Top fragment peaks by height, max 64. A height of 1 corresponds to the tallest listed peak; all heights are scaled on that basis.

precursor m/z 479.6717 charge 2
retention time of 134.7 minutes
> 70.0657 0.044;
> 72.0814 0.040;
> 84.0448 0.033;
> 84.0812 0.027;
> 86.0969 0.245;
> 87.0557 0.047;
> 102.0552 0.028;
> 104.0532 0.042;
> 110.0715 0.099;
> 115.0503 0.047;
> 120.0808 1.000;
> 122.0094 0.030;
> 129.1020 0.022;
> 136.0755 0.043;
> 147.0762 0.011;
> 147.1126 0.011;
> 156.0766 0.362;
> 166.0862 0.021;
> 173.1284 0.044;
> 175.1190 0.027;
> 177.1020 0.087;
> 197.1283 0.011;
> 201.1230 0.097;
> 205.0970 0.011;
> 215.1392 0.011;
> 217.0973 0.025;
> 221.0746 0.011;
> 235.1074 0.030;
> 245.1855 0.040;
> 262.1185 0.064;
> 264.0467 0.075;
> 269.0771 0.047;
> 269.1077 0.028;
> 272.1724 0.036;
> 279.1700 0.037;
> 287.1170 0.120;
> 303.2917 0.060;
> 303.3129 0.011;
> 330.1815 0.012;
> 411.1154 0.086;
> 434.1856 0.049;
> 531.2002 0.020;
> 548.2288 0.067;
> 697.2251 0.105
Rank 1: GGFC[Methylthio]NFMH (almost certain)
Mods: methylthio (MMTS) blocking on C4 | Formula: C41H55N11O10S3 | Calculated monoisotopic mass: 957.3295 Da | Mass error: -0.7 ppm | Bonds covered: 6 of 7 | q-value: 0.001 | Precursor neutral mass: 957.329 Da | Residues whose order the peaks leave open: none
Peak assignments:
120.0808 → F immonium
156.0766 → y1
287.1170 → y2
697.2251 → y5
110.0715 → H immonium
177.1020 → int GF-CO
411.1154 → b4
264.0467 → int C[Methylthio]N
548.2288 → y4
262.1185 → b3
434.1856 → y3
87.0557 → a2
115.0503 → b2
104.0532 → M immonium
269.1077 → y2-H2O
531.2002 → y4-NH3
205.0970 → int GF

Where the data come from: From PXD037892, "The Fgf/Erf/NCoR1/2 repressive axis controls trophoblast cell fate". The origin of the sample is Mus musculus. Sample conditions: strain: TSGFP trophoblast stem cell line; material: trophoblast stem cells; genotype: Tbl1x-3xFlag overexpression; treatment: PD0325901; dose: 3 µM; extract: anti-FLAG co-immunoprecipitation of nuclear extract, on-bead digest; method: Q Exactive HF. The proteins were cleaved with trypsin. Which fragmentation method? HCD.